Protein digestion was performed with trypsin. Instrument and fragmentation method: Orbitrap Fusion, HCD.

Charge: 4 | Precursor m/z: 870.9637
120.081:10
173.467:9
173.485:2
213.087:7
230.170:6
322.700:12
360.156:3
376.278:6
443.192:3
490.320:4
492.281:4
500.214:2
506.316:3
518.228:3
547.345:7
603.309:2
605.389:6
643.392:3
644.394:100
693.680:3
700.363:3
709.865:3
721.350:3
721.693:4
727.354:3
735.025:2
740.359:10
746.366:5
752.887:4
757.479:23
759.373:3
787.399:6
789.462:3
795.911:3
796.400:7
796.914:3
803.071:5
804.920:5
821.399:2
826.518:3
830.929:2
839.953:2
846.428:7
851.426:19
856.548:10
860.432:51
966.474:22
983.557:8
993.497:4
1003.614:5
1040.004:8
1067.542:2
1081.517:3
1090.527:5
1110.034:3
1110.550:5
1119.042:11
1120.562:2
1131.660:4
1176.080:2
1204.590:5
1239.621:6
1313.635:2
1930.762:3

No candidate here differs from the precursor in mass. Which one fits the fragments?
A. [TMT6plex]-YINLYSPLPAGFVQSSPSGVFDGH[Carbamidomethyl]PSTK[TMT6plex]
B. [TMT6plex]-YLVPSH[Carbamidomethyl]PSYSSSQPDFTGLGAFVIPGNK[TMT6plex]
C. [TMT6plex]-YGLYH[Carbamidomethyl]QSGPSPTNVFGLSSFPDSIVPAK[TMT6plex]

Answer: B ([TMT6plex]-YLVPSH[Carbamidomethyl]PSYSSSQPDFTGLGAFVIPGNK[TMT6plex]).

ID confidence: highly likely, 90%
What each peak is: y1 = 376.278 | y2 = 490.320 | y3 = 547.345 | y4 = 644.394 | y4++ = 322.700 | y5 = 757.479 | y6 = 856.548 | y7 = 1003.614 | y9 = 1131.660 | b2 = 506.316 | b3 = 605.389 | b5 = 789.462 | b6 = 983.557 | b6++ = 492.281 | b11++ = 752.887 | b12++ = 796.400 | b13++ = 860.432 | b15++ = 966.474 | b16++ = 1040.004 | b17++ = 1090.527 | b18++ = 1119.042 | b21++ = 1239.621 | y19-NH3++ = 1067.542 | b10-H2O++ = 700.363 | b12-H2O++ = 787.399 | b13-H2O++ = 851.426 | b17-H2O++ = 1081.517 | b18-H2O++ = 1110.034 | int(PD) = 213.087 | int(PDF) = 360.156 | int(PDFTG) = 518.228 | immonium F = 120.081 | tag ion = 230.170